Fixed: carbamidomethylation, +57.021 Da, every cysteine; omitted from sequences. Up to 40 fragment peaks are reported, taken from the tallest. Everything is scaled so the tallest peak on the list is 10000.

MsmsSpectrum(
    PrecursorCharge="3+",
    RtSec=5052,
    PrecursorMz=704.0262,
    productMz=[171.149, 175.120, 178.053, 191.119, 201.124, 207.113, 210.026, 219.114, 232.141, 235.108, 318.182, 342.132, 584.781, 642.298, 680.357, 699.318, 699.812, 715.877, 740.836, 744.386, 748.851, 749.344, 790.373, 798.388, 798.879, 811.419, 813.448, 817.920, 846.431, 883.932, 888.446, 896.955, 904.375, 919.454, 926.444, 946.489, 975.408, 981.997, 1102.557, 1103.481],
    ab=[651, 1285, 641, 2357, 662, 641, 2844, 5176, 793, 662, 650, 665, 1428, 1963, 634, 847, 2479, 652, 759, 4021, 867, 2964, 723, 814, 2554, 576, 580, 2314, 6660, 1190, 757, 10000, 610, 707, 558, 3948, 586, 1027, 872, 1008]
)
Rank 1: FAVTGFGATRPIASNATSEGR, 99%
Molecular formula: C91H144N28O30
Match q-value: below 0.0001
Annotated peaks: 175.12 = y_1, 191.12 = a_2, 201.12 = internal-VT, 219.11 = b_2, 232.14 = y_2, 318.18 = b_3, 680.36 = y_13^2, 715.88 = y_14^2, 744.39 = y_15^2, 817.92 = y_16^2, 846.43 = y_17^2, 888.45 = y_18-17^2, 896.96 = y_18^2, 946.49 = y_19^2, 1102.56 = y_11
Probably co-isolated: YAVDNPDEAAGIVVDNGGQDENHQKR, 4+, precursor 703.58. Ions: 235.11 = b_2, 811.42 = y_6, 904.38 = b_8, 926.44 = y_7, 975.41 = b_9

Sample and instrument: The proteins underwent trypsin digestion. Tandem mass spectra were obtained on Q Exactive.